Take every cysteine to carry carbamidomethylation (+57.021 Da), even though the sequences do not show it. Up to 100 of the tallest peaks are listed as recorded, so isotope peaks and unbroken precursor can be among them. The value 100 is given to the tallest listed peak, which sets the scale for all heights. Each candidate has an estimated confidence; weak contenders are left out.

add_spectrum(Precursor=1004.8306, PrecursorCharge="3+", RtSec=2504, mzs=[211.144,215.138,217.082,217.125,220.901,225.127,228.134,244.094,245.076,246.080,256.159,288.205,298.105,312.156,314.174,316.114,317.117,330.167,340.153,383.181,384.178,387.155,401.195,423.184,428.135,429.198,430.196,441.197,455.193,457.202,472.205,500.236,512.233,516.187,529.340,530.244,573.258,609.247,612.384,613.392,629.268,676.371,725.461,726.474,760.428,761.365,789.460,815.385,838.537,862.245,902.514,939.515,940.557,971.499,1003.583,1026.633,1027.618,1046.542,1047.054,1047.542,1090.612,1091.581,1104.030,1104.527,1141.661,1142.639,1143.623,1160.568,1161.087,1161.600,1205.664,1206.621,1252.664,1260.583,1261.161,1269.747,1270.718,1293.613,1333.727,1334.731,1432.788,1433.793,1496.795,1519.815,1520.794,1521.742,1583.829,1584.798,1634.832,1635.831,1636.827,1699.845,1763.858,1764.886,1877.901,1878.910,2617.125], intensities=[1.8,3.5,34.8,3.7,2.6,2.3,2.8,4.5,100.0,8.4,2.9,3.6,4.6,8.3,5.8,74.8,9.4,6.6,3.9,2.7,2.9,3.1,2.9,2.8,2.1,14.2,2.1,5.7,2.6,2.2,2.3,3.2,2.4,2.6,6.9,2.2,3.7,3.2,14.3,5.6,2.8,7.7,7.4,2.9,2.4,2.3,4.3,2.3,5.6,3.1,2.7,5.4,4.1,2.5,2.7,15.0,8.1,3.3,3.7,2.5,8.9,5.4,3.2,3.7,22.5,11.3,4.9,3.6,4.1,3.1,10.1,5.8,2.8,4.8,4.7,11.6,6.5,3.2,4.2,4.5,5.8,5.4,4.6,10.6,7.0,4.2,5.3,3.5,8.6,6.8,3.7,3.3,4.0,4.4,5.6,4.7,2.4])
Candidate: DEAIAELDTLNEDSYKDSTLIM[Oxidation]QLLR, very strong
PTMs: oxidation on M22
Explained intensity: 50%
Bonds covered: 15 of 25
From protein: 14-3-3 protein theta (Ywhaq, P68254)
Protein's organism: Mus musculus
Observed mass: 3011.470 Da
Assignments: y2 288.21, y4 529.34, y5 676.37, y6 789.46, y9 1090.61, y10 1205.66, y11 1333.73, y12 1496.80, y13 1583.83, y16++ 971.50, b2 245.08, b3 316.11, b4 429.20, b5 500.24, b6 629.27, y6-CH4SO 725.46, y11-CH4SO 1269.75, b3-H2O 298.11, a2 217.08, int TL 215.14, int LN 228.13, int NE 244.09, b2 M+1 246.08, b3 M+1 317.12, y11 M+1 1334.73

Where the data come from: The biological source of the sample is Mus musculus. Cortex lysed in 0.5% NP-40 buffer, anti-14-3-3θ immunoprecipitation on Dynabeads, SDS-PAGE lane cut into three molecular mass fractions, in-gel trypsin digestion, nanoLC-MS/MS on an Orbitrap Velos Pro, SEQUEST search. Sample conditions: material: cerebral cortex; genotype: Cre control; sex: male; time: 3 months of age; extract: anti-14-3-3θ immunoprecipitation. Digestion of the proteins employed trypsin. Fragmentation by HCD; spectra measured on LTQ Orbitrap Velos.